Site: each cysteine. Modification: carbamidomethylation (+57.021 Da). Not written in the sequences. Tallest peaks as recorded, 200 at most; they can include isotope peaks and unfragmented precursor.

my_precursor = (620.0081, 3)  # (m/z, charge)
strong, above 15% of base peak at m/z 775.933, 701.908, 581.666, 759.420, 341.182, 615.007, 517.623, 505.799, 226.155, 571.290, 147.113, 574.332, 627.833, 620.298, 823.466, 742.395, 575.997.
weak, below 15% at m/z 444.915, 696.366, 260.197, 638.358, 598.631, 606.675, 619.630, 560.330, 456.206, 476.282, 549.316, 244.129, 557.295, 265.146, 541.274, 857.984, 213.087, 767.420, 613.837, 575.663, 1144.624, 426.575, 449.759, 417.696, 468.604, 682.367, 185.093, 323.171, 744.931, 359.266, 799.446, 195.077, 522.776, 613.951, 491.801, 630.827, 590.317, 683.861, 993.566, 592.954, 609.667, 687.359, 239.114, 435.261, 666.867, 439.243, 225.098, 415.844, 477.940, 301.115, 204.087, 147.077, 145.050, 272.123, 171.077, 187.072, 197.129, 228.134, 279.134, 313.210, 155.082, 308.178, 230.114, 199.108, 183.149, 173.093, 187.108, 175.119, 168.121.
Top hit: DPKDPYRTPTAKEVLK
Probability: 90%
Modified residues: none; Theoretical neutral mass: 1856.9996 Da; Matched intensity: 35%; Bonds covered: 7 of 15; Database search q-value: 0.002; Protein match: Mitochondrial import inner membrane translocase subunit Tim22 (Timm22, Q9CQ85); Position in protein: 101-116; Taxon: Mus musculus; Measured neutral mass: 1857.002 Da; Order taken from the database: P5-E13
Fragment annotation: 147.113 y1, 185.093 a2, 195.077 b2-H2O, 213.087 b2, 260.197 y2, 323.171 b3-H2O, 341.182 b3, 359.266 y3, 456.206 b4, 549.316 y14 3+, 581.666 y15 3+, 701.908 y12 2+, 759.420 y13 2+, 823.466 y14 2+

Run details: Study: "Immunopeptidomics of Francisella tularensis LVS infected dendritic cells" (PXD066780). Protease digestion: not performed. Acquisition instrument: Q Exactive.